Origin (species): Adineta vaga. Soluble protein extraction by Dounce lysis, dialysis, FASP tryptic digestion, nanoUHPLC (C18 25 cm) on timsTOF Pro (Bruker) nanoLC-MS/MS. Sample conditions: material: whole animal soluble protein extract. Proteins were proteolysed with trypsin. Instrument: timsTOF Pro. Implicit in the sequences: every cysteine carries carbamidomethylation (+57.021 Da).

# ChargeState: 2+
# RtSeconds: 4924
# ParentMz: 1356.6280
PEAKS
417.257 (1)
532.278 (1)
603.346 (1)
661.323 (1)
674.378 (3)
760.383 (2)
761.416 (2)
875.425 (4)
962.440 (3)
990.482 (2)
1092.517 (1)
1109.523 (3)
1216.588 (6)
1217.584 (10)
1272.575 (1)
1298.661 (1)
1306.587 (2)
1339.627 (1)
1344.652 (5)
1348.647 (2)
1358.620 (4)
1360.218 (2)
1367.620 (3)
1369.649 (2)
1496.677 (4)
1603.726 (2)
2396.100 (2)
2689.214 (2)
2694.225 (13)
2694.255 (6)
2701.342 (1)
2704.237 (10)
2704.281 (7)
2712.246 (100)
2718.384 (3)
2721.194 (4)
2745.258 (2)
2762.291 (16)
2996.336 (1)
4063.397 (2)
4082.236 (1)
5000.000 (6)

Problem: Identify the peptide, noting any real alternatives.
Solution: AVFVEDVDSFMQQPENDSADTVIR
Match confidence: 98%

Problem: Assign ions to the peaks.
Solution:
- 2712.25: precursor
- 1216.59: y11
- 1344.65: y12
- 1496.68: b13
- 875.43: b8
- 674.38: y6
- 1109.52: b10
- 962.44: b9
- 990.48: y9
- 760.38: b7
- 1603.73: y14
- 761.42: y7
- 603.35: y5
- 661.32: b6
- 417.26: b4

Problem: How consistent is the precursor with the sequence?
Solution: The calculated m/z comes out at 1356.6265, for an error of +1.1 ppm.